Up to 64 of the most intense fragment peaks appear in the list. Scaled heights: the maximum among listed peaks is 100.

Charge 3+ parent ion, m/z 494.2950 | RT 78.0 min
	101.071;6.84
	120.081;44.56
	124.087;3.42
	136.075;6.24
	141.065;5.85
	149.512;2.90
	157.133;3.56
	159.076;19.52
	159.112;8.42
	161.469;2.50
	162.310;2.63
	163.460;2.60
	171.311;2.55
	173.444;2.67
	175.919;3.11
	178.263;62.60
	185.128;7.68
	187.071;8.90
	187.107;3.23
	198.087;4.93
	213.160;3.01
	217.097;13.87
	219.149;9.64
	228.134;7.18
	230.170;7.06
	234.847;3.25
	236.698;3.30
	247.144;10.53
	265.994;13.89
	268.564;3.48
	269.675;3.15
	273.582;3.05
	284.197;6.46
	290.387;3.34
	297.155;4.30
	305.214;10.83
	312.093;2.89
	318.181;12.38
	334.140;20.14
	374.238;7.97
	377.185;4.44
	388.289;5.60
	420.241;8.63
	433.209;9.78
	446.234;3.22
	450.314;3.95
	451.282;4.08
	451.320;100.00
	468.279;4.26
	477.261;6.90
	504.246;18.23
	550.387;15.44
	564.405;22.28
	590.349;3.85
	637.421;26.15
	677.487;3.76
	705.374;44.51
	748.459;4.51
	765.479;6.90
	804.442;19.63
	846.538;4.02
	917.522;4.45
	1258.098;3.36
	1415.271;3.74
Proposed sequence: DAFVAIVQSVK[TMTpro]
Reliability: confident
Alternative assignments: none found
Molecular formula: C62[13C]7H114N14[15N]2O19
Precursor mass error: +0.7 ppm
Backbone bonds with an ion: 8 of 10
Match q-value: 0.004
Protein's organism: Mus musculus
Order not fixed by the main ion series: D1-A2, I6-V7
Peak labels: 451.320 = y1, 550.387 = y2, 637.421 = y3, 765.479 = y4, 187.071 = b2, 334.140 = b3, 433.209 = b4, 504.246 = b5, 748.459 = y4-NH3, 374.238 = y4-H2O 2+, 846.538 = y5-H2O, 159.076 = a2, 157.133 = internal AI-CO, 159.112 = internal SV-CO, 185.128 = internal AI, 187.107 = internal SV, 213.160 = internal IV, 219.149 = internal FV-CO, 228.134 = internal VQ, 247.144 = internal FV, 284.197 = internal VAI, 318.181 = internal AFV, 101.071 = imm(Q), 120.081 = imm(F), 305.214 = whole tag

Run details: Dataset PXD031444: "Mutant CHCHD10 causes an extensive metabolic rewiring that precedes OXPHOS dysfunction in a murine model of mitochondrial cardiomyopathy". Species sampled: Mus musculus. Experimental condition: material: heart. Proteolysis was carried out with trypsin. Fragmentation: HCD; instrument: Orbitrap Fusion Lumos.